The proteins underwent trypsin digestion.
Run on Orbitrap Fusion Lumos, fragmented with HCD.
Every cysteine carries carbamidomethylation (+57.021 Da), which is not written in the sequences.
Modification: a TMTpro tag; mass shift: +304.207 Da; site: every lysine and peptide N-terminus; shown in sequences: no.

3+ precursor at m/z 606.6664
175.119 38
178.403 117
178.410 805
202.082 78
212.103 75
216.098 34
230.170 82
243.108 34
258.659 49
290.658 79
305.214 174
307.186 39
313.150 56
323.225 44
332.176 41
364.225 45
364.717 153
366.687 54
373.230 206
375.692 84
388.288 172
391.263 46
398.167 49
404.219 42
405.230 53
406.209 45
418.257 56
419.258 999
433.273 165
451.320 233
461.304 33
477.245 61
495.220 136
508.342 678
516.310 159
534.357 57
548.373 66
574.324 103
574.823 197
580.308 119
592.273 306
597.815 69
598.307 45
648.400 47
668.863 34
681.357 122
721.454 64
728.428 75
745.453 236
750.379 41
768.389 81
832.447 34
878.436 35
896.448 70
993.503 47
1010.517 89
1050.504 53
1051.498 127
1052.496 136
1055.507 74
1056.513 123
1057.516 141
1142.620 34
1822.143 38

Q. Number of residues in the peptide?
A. The peptide has 11 residues.

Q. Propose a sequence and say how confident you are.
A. QM(ox)TSQNSNVGK 90%

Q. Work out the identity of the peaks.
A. cleaved tag at 305.214, b1 at 433.273, y1 at 451.320, y2 at 508.342, b2-CH4SO at 516.310, b2 at 580.308, b3 at 681.357, y4 at 721.454, b4-H2O at 750.379, b4 at 768.389, b5-CH4SO at 832.447, b5-H2O at 878.436, b5 at 896.448